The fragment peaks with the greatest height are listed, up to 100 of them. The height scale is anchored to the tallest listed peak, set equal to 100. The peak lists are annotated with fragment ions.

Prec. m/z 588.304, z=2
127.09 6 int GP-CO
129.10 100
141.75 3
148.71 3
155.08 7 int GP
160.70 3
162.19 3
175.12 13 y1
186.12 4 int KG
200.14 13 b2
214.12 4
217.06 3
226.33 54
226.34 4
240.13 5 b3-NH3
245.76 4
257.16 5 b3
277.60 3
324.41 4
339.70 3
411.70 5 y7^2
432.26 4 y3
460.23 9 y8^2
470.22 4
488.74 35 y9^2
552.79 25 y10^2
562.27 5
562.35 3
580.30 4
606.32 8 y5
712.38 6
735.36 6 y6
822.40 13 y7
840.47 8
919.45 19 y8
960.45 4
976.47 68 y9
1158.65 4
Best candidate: AKGPSESSKER (firm)
Explained intensity: 52%
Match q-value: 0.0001

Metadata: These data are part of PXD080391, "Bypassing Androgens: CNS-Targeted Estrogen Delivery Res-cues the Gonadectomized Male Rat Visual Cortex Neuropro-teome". Organism of origin: Rattus norvegicus. Sample details: strain: Brown Norway; material: visual cortex. Enzyme used for proteolysis: trypsin. For these measurements the instrument was Orbitrap Exploris 480.